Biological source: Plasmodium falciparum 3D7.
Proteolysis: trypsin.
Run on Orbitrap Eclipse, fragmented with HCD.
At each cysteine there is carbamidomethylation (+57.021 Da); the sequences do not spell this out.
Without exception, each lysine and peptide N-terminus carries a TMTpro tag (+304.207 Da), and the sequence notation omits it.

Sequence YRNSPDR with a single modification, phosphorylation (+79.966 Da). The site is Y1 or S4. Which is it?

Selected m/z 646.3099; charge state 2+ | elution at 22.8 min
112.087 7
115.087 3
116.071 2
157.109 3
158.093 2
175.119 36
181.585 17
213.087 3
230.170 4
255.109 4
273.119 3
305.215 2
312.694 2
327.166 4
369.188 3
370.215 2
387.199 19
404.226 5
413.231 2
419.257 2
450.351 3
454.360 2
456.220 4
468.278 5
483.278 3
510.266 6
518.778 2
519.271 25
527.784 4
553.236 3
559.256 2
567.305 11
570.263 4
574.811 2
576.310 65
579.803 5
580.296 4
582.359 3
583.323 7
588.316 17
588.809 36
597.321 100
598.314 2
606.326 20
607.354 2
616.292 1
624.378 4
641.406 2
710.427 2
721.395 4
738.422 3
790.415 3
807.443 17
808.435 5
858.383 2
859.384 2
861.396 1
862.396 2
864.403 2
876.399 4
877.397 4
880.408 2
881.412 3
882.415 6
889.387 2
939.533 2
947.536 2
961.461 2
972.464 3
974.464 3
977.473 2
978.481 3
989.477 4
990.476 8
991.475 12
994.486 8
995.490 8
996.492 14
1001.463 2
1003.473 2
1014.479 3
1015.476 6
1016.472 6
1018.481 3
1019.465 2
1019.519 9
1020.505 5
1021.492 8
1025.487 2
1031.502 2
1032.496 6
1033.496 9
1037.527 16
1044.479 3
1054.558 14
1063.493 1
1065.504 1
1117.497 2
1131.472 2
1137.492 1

The peptide is YRNS[Phospho]PDR; the site is S4. The evidence from b1+ at 468.278, b2+ at 624.378 and b3+ at 738.422 fits S4 and not Y1.

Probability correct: 0.95
Fragment annotation:
175.119	y1+
387.199	y3+
468.278	b1+
624.378	b2+
738.422	b3+
1117.497	b6+
559.256	b6++
157.109	y1-H2O+
158.093	y1-NH3+
273.119	y2-NH3+
369.188	y3-H2O+
456.220	y4-H3PO4+
570.263	y5-H3PO4+
607.354	b2-NH3+
721.395	b3-NH3+
807.443	b4-H3PO4+
404.226	b4-H3PO4++
1019.519	b6-H3PO4+
510.266	b6-H3PO4++
710.427	a3+
597.321	prec-H3PO4++
112.087	imm R-NH3
305.215	tag ion